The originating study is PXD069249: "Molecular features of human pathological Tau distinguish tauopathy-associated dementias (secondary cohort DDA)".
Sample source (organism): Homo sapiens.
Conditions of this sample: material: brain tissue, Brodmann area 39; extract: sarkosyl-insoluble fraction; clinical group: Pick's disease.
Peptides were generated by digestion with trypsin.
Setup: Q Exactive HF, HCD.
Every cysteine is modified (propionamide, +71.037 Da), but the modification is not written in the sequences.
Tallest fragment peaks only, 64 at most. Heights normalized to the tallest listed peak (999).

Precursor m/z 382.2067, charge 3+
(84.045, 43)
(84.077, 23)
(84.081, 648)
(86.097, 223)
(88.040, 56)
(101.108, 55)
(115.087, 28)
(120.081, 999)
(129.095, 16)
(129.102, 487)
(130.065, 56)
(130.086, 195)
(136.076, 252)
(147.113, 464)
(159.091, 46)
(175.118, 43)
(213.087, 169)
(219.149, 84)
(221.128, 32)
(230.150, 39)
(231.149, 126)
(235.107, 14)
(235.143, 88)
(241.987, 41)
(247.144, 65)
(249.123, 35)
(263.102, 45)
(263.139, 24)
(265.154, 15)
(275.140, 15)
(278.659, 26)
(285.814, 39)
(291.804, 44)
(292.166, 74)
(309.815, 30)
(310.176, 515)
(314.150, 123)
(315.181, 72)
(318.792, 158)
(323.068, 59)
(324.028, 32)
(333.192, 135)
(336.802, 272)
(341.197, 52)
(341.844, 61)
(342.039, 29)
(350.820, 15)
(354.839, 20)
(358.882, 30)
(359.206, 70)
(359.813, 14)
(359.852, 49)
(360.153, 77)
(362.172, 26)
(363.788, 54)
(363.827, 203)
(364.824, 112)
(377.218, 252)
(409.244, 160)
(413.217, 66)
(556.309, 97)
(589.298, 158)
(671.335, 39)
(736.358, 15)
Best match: KTFPDFVYK
Confidence in the match: very strong
Modifications: none; Molecular formula: C57H81N11O14; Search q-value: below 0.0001; Organism: Homo sapiens
Identified fragments: imm(F) at 120.08, imm(K-NH3) at 84.08, y2+ at 310.18, y1-H2O+ at 129.10, y1+ at 147.11, imm(Y) at 136.08, b3+ at 377.22, y1-NH3+ at 130.09, int(PD) at 213.09, y3+ at 409.24, b5+ at 589.30, y4+ at 556.31, int(VY-CO) at 235.14, int(FV-CO) at 219.15, int(FPD) at 360.15, y2-H2O+ at 292.17, b3-H2O+ at 359.21, int(FV) at 247.14, imm(D) at 88.04, a1+ at 101.11, int(DF) at 263.10, y5+ at 671.34, b2+ at 230.15, int(TF) at 249.12, int(TF-CO) at 221.13, int(DFV) at 362.17, y4++ at 278.66, int(VY) at 263.14, b6+ at 736.36, int(DF-CO) at 235.11